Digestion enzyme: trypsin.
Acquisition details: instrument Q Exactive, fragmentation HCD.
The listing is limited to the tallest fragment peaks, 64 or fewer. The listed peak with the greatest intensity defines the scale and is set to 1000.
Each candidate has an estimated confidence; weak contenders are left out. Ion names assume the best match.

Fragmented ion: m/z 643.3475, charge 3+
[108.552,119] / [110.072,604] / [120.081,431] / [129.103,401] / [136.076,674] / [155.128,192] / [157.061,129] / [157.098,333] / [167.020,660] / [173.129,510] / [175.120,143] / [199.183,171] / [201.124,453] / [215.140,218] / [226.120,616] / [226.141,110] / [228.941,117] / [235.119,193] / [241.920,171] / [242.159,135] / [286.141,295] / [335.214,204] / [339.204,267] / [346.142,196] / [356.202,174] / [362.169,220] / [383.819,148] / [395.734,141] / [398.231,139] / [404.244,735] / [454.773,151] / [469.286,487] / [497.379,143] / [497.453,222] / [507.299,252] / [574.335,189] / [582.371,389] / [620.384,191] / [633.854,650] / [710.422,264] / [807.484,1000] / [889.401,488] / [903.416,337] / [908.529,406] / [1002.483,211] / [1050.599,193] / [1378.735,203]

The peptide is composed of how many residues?
The peptide is 18 residues long.

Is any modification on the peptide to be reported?
Yes (a heavy SILAC label on K18).

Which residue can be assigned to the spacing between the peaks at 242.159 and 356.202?
The interval measures 114.043 and matches asparagine (N), residue mass 114.043.

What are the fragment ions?
| m/z | ion |
|---|---|
| 136.076 | Y immonium |
| 155.128 | y1 |
| 173.129 | a2 |
| 201.124 | b2 |
| 226.120 | int(PQ) |
| 226.141 | y4-H2O²⁺ |
| 242.159 | y2 |
| 339.204 | int(PQI) |
| 356.202 | y3 |
| 362.169 | int(PYT) |
| 395.734 | y7-NH3²⁺ |
| 404.244 | y7²⁺ |
| 454.773 | y8²⁺ |
| 469.286 | y4 |
| 582.371 | y5 |
| 710.422 | y6 |
| 807.484 | y7 |
| 903.416 | b9-H2O |
| 908.529 | y8 |
| 1002.483 | b10-H2O |

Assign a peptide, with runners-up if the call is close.
LSGSNPYTTVTPQIINSK(+8.01) - 99%

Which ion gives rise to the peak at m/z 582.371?
The identity of the m/z 582.371 peak is y5: the last 5 residues (IINSK), charge 1+.